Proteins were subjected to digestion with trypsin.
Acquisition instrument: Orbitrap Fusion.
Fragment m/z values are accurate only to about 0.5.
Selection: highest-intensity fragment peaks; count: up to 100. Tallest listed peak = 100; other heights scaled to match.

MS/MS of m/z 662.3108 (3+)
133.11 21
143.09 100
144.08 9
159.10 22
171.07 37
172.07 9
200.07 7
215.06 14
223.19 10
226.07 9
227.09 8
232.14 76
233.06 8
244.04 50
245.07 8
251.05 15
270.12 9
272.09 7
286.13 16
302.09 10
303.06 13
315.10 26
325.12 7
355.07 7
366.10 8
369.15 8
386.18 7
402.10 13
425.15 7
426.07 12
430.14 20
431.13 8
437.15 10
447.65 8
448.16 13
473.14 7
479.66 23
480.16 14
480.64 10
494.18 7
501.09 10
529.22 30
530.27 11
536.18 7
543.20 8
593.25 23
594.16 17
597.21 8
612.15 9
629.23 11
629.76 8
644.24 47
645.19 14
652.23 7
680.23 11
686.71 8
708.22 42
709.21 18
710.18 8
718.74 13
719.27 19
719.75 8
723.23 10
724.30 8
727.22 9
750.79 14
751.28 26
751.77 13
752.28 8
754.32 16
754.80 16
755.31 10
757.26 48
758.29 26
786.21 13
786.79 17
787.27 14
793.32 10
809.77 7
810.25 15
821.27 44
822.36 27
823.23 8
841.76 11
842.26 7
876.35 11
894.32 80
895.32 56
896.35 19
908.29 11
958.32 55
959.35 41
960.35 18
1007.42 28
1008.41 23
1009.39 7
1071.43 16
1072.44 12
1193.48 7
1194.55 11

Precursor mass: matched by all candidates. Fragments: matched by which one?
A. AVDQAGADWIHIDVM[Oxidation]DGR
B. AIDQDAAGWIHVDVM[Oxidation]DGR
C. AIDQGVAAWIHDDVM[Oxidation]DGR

A, namely AVDQAGADWIHIDVM[Oxidation]DGR. Matched b and y ion counts: 17 for A, 9 for B and 9 for C.

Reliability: 99%
Annotated peaks: 232.14 [y2] | 494.18 [y4] | 593.25 [y5] | 708.22 [y6] | 821.27 [y7] | 958.32 [y8] | 479.66 [y8++] | 1071.43 [y9] | 536.18 [y9++] | 629.23 [y10++] | 686.71 [y11++] | 751.28 [y13++] | 786.79 [y14++] | 171.07 [b2] | 286.13 [b3] | 215.06 [y2-NH3] | 143.09 [a2] | 386.18 [a4] | 159.10 [Imm-W] | 709.21 [y6 isotope] | 822.36 [y7 isotope] | 959.35 [y8 isotope] | 1072.44 [y9 isotope]